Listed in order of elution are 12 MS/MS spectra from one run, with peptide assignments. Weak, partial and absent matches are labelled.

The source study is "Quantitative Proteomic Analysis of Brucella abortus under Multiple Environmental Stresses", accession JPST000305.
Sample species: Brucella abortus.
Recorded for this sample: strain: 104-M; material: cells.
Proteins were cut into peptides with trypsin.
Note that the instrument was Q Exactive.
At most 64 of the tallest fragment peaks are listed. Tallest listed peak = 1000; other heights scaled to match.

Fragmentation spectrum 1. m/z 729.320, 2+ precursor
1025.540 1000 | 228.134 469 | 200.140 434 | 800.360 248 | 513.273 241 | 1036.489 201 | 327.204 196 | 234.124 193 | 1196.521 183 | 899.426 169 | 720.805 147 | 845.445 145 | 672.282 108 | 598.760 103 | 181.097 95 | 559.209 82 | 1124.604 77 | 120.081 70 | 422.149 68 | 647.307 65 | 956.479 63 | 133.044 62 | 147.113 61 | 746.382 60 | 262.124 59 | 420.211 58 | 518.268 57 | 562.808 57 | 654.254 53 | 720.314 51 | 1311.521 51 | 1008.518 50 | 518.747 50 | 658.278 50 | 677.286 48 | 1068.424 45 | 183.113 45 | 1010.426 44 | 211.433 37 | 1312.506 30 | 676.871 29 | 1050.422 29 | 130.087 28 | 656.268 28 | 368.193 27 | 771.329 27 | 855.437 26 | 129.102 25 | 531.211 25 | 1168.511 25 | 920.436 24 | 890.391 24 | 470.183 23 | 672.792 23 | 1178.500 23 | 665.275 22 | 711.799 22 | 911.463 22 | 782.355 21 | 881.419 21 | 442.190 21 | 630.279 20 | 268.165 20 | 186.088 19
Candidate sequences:
1) NFC(+57.02)HVGMAVGTDK + a sodium ion in place of a proton (+21.982 Da) (site open) 90%
Peaks accounted for:
1025.540 1000 = ? | 228.134 469 = internal AVG | 200.140 434 = ? | 800.360 248 = y8 | 513.273 241 = ? | 1036.489 201 = y10 | 327.204 196 = ? | 234.124 193 = a2 | 1196.521 183 = y11 | 899.426 169 = y9 | 720.805 147 = precursor-NH3++ | 845.445 145 = ? | 672.282 108 = ? | 598.760 103 = y11++ | 181.097 95 = ? | 559.209 82 = b4 | 1124.604 77 = ? | 120.081 70 = F immonium | 422.149 68 = b3 | 647.307 65 = ? | 956.479 63 = ? | 133.044 62 = C(cam) immonium | 147.113 61 = y1 | 746.382 60 = ? | 262.124 59 = ? | 420.211 58 = ? | 518.268 57 = ? | 562.808 57 = ? | 654.254 53 = ? | 720.314 51 = precursor-H2O++ | 1311.521 51 = b12 | 1008.518 50 = ? | 518.747 50 = y10++ | 658.278 50 = b5 | 677.286 48 = ? | 1068.424 45 = ? | 183.113 45 = ? | 1010.426 44 = ? | 211.433 37 = ? | 1312.506 30 = ? | 676.871 29 = ? | 1050.422 29 = ? | 130.087 28 = y1-NH3 | 656.268 28 = b12++ | 368.193 27 = ? | 771.329 27 = ? | 855.437 26 = ? | 129.102 25 = y1-H2O | 531.211 25 = a4 | 1168.511 25 = ? | 920.436 24 = ? | 890.391 24 = ? | 470.183 23 = ? | 672.792 23 = ? | 1178.500 23 = y11-H2O | 665.275 22 = ? | 711.799 22 = ? | 911.463 22 = ? | 782.355 21 = y8-H2O | 881.419 21 = y9-H2O | 442.190 21 = y4 | 630.279 20 = a5 | 268.165 20 = ? | 186.088 19 = ?

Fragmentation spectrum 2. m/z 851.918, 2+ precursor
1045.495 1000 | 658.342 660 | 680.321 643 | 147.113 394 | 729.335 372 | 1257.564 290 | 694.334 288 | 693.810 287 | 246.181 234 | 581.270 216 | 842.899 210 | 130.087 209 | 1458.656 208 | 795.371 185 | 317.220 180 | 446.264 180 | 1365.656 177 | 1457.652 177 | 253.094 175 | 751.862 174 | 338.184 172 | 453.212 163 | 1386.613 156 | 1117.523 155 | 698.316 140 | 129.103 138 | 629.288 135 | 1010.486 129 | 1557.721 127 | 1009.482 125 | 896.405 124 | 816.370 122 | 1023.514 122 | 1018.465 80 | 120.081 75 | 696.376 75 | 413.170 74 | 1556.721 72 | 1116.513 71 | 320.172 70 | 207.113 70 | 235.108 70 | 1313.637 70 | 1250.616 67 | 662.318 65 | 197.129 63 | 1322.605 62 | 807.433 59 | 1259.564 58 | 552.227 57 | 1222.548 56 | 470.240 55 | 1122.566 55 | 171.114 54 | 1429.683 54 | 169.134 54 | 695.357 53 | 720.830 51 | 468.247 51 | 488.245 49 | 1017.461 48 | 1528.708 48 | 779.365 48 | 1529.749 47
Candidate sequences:
1) LSHDQLLTDPDEAVK with a sodium ion in place of a proton (+21.982 Da); the site is not settled 90%
Peaks accounted for:
1045.495 1000 = b9 | 658.342 660 = y6 | 680.321 643 = ? | 147.113 394 = y1 | 729.335 372 = b13++ | 1257.564 290 = b11 | 694.334 288 = ? | 693.810 287 = b12++ | 246.181 234 = y2 | 581.270 216 = b5 | 842.899 210 = precursor-H2O++ | 130.087 209 = y1-NH3 | 1458.656 208 = b13 13C | 795.371 185 = y14++ | 317.220 180 = y3 | 446.264 180 = y4 | 1365.656 177 = y12 | 1457.652 177 = b13 | 253.094 175 = internal HD | 751.862 174 = y13++ | 338.184 172 = b3 | 453.212 163 = b4 | 1386.613 156 = b12 | 1117.523 155 = ? | 698.316 140 = ? | 129.103 138 = y1-H2O | 629.288 135 = b11++ | 1010.486 129 = y9 13C | 1557.721 127 = b14 13C | 1009.482 125 = y9 | 896.405 124 = y8 | 816.370 122 = ? | 1023.514 122 = ? | 1018.465 80 = ? | 120.081 75 = ? | 696.376 75 = ? | 413.170 74 = internal PDEA | 1556.721 72 = b14 | 1116.513 71 = ? | 320.172 70 = b3-H2O | 207.113 70 = ? | 235.108 70 = ? | 1313.637 70 = ? | 1250.616 67 = y11 | 662.318 65 = ? | 197.129 63 = ? | 1322.605 62 = ? | 807.433 59 = b7 | 1259.564 58 = ? | 552.227 57 = ? | 1222.548 56 = ? | 470.240 55 = ? | 1122.566 55 = y10 | 171.114 54 = internal AV | 1429.683 54 = ? | 169.134 54 = ? | 695.357 53 = ? | 720.830 51 = b13-NH3++ | 468.247 51 = ? | 488.245 49 = ? | 1017.461 48 = ? | 1528.708 48 = ? | 779.365 48 = ? | 1529.749 47 = ?

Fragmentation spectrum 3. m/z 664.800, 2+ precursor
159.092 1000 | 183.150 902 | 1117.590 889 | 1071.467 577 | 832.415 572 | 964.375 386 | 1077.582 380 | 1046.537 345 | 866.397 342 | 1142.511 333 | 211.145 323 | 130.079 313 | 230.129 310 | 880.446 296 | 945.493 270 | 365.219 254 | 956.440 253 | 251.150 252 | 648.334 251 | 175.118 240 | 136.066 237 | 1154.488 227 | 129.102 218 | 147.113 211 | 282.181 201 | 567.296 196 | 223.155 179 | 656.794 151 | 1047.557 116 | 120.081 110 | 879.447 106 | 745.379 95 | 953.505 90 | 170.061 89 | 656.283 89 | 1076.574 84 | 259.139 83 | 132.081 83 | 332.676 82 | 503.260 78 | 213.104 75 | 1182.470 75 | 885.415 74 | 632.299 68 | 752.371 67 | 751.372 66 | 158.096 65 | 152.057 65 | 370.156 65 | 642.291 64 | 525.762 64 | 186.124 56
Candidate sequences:
1) WADATNPADFAK plus a sodium ion in place of a proton (+21.982 Da), site not determined 90%
Peaks accounted for:
159.092 1000 = W immonium | 183.150 902 = ? | 1117.590 889 = ? | 1071.467 577 = y10 | 832.415 572 = ? | 964.375 386 = b9 | 1077.582 380 = ? | 1046.537 345 = ? | 866.397 342 = ? | 1142.511 333 = y11 | 211.145 323 = ? | 130.079 313 = ? | 230.129 310 = a2 | 880.446 296 = ? | 945.493 270 = ? | 365.219 254 = y3 | 956.440 253 = y9 | 251.150 252 = ? | 648.334 251 = ? | 175.118 240 = ? | 136.066 237 = ? | 1154.488 227 = a11 | 129.102 218 = y1-H2O | 147.113 211 = y1 | 282.181 201 = ? | 567.296 196 = ? | 223.155 179 = ? | 656.794 151 = ? | 1047.557 116 = ? | 120.081 110 = F immonium | 879.447 106 = ? | 745.379 95 = ? | 953.505 90 = ? | 170.061 89 = ? | 656.283 89 = precursor-NH3++ | 1076.574 84 = ? | 259.139 83 = ? | 132.081 83 = ? | 332.676 82 = ? | 503.260 78 = ? | 213.104 75 = ? | 1182.470 75 = b11 | 885.415 74 = y8 | 632.299 68 = ? | 752.371 67 = ? | 751.372 66 = ? | 158.096 65 = ? | 152.057 65 = ? | 370.156 65 = ? | 642.291 64 = ? | 525.762 64 = ? | 186.124 56 = ?

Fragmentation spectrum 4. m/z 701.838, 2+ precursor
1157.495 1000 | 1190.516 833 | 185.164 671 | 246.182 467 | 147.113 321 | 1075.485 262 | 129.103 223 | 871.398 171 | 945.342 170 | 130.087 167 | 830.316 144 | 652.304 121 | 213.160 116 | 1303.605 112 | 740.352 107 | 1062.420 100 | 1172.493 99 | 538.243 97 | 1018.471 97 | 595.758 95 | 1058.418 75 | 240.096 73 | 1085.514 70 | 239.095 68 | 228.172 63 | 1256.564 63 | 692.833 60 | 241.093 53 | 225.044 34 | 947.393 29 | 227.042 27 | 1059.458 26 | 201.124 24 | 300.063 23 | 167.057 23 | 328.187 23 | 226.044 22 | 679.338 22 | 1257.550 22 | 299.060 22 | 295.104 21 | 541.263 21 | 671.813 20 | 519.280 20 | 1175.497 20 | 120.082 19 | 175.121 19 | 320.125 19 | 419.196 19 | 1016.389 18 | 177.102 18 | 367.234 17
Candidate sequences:
1) VIDGFMAQTGDVK plus a sodium ion in place of a proton (+21.982 Da), site not determined 90%
Peaks accounted for:
1157.495 1000 = b11 | 1190.516 833 = y11 | 185.164 671 = a2 | 246.182 467 = y2 | 147.113 321 = y1 | 1075.485 262 = y10 | 129.103 223 = y1-H2O | 871.398 171 = y8 | 945.342 170 = ? | 130.087 167 = y1-NH3 | 830.316 144 = ? | 652.304 121 = y12++ | 213.160 116 = b2 | 1303.605 112 = y12 | 740.352 107 = y7 | 1062.420 100 = ? | 1172.493 99 = y11-H2O | 538.243 97 = y10++ | 1018.471 97 = y9 | 595.758 95 = y11++ | 1058.418 75 = ? | 240.096 73 = ? | 1085.514 70 = ? | 239.095 68 = ? | 228.172 63 = y2-H2O | 1256.564 63 = b12 | 692.833 60 = precursor-H2O++ | 241.093 53 = ? | 225.044 34 = ? | 947.393 29 = ? | 227.042 27 = ? | 1059.458 26 = ? | 201.124 24 = ? | 300.063 23 = ? | 167.057 23 = ? | 328.187 23 = b3 | 226.044 22 = ? | 679.338 22 = ? | 1257.550 22 = ? | 299.060 22 = ? | 295.104 21 = ? | 541.263 21 = y5 | 671.813 20 = ? | 519.280 20 = ? | 1175.497 20 = ? | 120.082 19 = F immonium | 175.121 19 = ? | 320.125 19 = internal DGF | 419.196 19 = ? | 1016.389 18 = ? | 177.102 18 = ? | 367.234 17 = ?

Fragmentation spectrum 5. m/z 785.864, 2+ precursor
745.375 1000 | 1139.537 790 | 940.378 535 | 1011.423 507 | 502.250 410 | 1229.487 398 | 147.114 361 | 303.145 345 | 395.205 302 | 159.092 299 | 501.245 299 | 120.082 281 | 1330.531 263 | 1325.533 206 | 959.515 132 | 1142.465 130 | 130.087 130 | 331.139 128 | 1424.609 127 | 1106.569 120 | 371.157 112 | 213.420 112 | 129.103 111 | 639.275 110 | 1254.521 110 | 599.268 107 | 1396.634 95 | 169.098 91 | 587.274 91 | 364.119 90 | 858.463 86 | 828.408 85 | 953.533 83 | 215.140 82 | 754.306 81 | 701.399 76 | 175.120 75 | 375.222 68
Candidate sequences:
1) TDM(+15.99)TFTIPTGDIDK 80%
Peaks accounted for:
745.375 1000 = y7 | 1139.537 790 = ? | 940.378 535 = ? | 1011.423 507 = ? | 502.250 410 = ? | 1229.487 398 = ? | 147.114 361 = y1 | 303.145 345 = ? | 395.205 302 = ? | 159.092 299 = ? | 501.245 299 = ? | 120.082 281 = F immonium | 1330.531 263 = ? | 1325.533 206 = ? | 959.515 132 = y9 | 1142.465 130 = ? | 130.087 130 = y1-NH3 | 331.139 128 = ? | 1424.609 127 = b13 | 1106.569 120 = y10 | 371.157 112 = internal PTGD | 213.420 112 = ? | 129.103 111 = y1-H2O | 639.275 110 = ? | 1254.521 110 = ? | 599.268 107 = internal PTGDID | 1396.634 95 = a13 | 169.098 91 = ? | 587.274 91 = ? | 364.119 90 = b3 | 858.463 86 = y8 | 828.408 85 = ? | 953.533 83 = ? | 215.140 82 = ? | 754.306 81 = ? | 701.399 76 = ? | 175.120 75 = ? | 375.222 68 = y3

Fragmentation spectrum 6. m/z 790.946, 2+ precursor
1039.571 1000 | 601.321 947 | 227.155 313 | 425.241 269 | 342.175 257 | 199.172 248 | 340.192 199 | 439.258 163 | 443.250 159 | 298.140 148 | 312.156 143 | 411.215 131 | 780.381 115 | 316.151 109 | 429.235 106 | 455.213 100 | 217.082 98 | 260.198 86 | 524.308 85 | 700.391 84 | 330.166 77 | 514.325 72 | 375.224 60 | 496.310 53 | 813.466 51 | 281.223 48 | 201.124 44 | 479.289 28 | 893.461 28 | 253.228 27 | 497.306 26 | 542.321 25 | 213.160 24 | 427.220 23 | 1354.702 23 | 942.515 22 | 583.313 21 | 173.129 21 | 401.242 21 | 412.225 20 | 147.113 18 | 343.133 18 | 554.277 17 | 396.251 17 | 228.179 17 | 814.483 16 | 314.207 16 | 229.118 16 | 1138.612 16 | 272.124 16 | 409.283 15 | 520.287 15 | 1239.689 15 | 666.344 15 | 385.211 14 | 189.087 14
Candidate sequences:
1) LLDTVPELVPEDIK 99%
Modifications: none; Elemental formula: C72H121N15O24; Specificity: one end was not made by the enzyme
Peaks accounted for:
1039.571 1000 = y9 | 601.321 947 = y5 | 227.155 313 = ? | 425.241 269 = b4-H2O | 342.175 257 = ? | 199.172 248 = ? | 340.192 199 = ? | 439.258 163 = internal VPEL | 443.250 159 = b4 | 298.140 148 = internal DTV-H2O | 312.156 143 = internal LDT-H2O | 411.215 131 = ? | 780.381 115 = ? | 316.151 109 = internal DTV | 429.235 106 = internal LDTV | 455.213 100 = internal PEDI | 217.082 98 = internal DT | 260.198 86 = y2 | 524.308 85 = b5-H2O | 700.391 84 = y6 | 330.166 77 = internal LDT | 514.325 72 = a5 | 375.224 60 = y3 | 496.310 53 = ? | 813.466 51 = y7 | 281.223 48 = ? | 201.124 44 = internal TV | 479.289 28 = ? | 893.461 28 = ? | 253.228 27 = ? | 497.306 26 = ? | 542.321 25 = b5 | 213.160 24 = internal LV | 427.220 23 = internal TVPE | 1354.702 23 = y12 | 942.515 22 = y8 | 583.313 21 = y5-H2O | 173.129 21 = internal TV-CO | 401.242 21 = ? | 412.225 20 = ? | 147.113 18 = y1 | 343.133 18 = ? | 554.277 17 = ? | 396.251 17 = ? | 228.179 17 = ? | 814.483 16 = ? | 314.207 16 = a3 | 229.118 16 = internal LD | 1138.612 16 = ? | 272.124 16 = ? | 409.283 15 = ? | 520.287 15 = y9++ | 1239.689 15 = y11 | 666.344 15 = ? | 385.211 14 = ? | 189.087 14 = internal DT-CO

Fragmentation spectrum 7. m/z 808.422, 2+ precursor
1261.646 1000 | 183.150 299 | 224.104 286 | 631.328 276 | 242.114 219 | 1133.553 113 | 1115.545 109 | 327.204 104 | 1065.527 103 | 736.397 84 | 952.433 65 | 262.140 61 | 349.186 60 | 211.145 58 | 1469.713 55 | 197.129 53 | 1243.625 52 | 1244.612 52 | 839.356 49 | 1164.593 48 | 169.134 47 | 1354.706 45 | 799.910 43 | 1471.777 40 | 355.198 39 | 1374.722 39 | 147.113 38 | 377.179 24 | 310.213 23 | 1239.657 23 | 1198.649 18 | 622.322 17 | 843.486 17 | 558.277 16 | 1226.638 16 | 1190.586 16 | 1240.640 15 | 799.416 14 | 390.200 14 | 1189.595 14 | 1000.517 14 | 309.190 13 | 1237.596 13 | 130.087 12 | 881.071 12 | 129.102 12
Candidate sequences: no reliable match

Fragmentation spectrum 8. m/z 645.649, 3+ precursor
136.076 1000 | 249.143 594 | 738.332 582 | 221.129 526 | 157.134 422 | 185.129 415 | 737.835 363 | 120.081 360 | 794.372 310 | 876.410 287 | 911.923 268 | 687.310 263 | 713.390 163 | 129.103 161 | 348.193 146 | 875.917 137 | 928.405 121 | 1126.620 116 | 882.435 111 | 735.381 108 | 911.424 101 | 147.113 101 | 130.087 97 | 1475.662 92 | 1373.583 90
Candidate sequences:
1) IAYLTGGDDFFGPNLGGAK with a sodium ion in place of a proton (+21.982 Da) (unlocalised) 40%
Peaks accounted for:
136.076 1000 = Y immonium | 249.143 594 = ? | 738.332 582 = y15++ 13C | 221.129 526 = ? | 157.134 422 = a2 | 185.129 415 = b2 | 737.835 363 = y15++ | 120.081 360 = F immonium | 794.372 310 = y16++ | 876.410 287 = ? | 911.923 268 = ? | 687.310 263 = y14++ | 713.390 163 = y8 | 129.103 161 = y1-H2O | 348.193 146 = b3 | 875.917 137 = y17++ | 928.405 121 = b9 | 1126.620 116 = ? | 882.435 111 = ? | 735.381 108 = ? | 911.424 101 = y18++ | 147.113 101 = y1 | 130.087 97 = y1-NH3 | 1475.662 92 = ? | 1373.583 90 = ?

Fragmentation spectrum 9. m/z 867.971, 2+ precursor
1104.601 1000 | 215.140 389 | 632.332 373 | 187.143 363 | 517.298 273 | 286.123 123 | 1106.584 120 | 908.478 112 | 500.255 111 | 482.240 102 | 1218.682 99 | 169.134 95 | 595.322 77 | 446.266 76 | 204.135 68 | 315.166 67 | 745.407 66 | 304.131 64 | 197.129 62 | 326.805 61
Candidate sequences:
1) TLMATLPVYLN(+0.98)ALEGK 99%
Modifications: deamidation on N11; Elemental formula: C79H131N17O24S
Peaks accounted for:
1104.601 1000 = y10 | 215.140 389 = b2 | 632.332 373 = y6 | 187.143 363 = a2 | 517.298 273 = y5 | 286.123 123 = ? | 1106.584 120 = ? | 908.478 112 = y8 | 500.255 111 = b5-H2O | 482.240 102 = ? | 1218.682 99 = ? | 169.134 95 = ? | 595.322 77 = ? | 446.266 76 = y4 | 204.135 68 = y2 | 315.166 67 = y3-H2O | 745.407 66 = y7 | 304.131 64 = ? | 197.129 62 = b2-H2O | 326.805 61 = ?

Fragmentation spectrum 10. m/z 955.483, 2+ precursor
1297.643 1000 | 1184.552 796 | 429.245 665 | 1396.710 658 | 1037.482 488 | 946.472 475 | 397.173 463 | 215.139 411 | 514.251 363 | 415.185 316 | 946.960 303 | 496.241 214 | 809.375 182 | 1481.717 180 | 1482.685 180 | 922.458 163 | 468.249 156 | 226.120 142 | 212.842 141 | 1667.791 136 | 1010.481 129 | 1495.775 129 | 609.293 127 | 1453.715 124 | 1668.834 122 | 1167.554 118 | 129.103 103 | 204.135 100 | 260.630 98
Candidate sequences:
1) ELGDVVLFDIAEGTPQGK with a sodium ion in place of a proton (+21.982 Da); the site is not settled 90%
Peaks accounted for:
1297.643 1000 = y12 | 1184.552 796 = y11 | 429.245 665 = y4 | 1396.710 658 = y13 | 1037.482 488 = y10 | 946.472 475 = precursor-H2O++ | 397.173 463 = b4-H2O | 215.139 411 = a2 | 514.251 363 = b5 | 415.185 316 = b4 | 946.960 303 = precursor-NH3++ | 496.241 214 = b5-H2O | 809.375 182 = y8 | 1481.717 180 = b14 | 1482.685 180 = ? | 922.458 163 = y9 | 468.249 156 = ? | 226.120 142 = internal PQ | 212.842 141 = ? | 1667.791 136 = ? | 1010.481 129 = ? | 1495.775 129 = y14 | 609.293 127 = ? | 1453.715 124 = a14 | 1668.834 122 = ? | 1167.554 118 = ? | 129.103 103 = y1-H2O | 204.135 100 = y2 | 260.630 98 = ?

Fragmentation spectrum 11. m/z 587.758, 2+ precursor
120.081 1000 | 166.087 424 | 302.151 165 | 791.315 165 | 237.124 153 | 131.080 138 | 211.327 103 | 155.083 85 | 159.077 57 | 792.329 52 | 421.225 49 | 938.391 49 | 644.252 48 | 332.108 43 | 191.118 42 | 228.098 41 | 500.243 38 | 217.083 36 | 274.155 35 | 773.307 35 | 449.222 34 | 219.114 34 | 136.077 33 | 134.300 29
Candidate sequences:
1) SASEDPGFFAF 99%
Modifications: none; Elemental formula: C55H71N11O18; Specificity: one end was not made by the enzyme
Peaks accounted for:
120.081 1000 = F immonium | 166.087 424 = y1 | 302.151 165 = internal PGF | 791.315 165 = b8 | 237.124 153 = y2 | 131.080 138 = a2 | 211.327 103 = ? | 155.083 85 = internal PG | 159.077 57 = b2 | 792.329 52 = ? | 421.225 49 = ? | 938.391 49 = b9 | 644.252 48 = b7 | 332.108 43 = internal SED | 191.118 42 = ? | 228.098 41 = b3-H2O | 500.243 38 = ? | 217.083 36 = internal SE | 274.155 35 = ? | 773.307 35 = b8-H2O | 449.222 34 = internal PGFF | 219.114 34 = y2-H2O | 136.077 33 = ? | 134.300 29 = ?

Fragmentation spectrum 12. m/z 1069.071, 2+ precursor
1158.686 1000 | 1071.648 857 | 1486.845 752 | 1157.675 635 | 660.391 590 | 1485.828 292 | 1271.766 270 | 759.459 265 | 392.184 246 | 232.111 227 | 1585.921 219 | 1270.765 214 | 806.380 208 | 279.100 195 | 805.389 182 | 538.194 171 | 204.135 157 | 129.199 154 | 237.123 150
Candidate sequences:
1) YDIC(+57.02)VNTLSPTIVLTELGK selected as M+1 85%
Modifications: carbamidomethylation on C4; Elemental formula: C95H158N22O31S
Peaks accounted for:
1158.686 1000 = y11 13C | 1071.648 857 = ? | 1486.845 752 = ? | 1157.675 635 = y11 | 660.391 590 = y6 | 1485.828 292 = y14 | 1271.766 270 = y12 13C | 759.459 265 = y7 | 392.184 246 = b3 | 232.111 227 = ? | 1585.921 219 = ? | 1270.765 214 = y12 | 806.380 208 = ? | 279.100 195 = b2 | 805.389 182 = ? | 538.194 171 = ? | 204.135 157 = y2 | 129.199 154 = ? | 237.123 150 = ?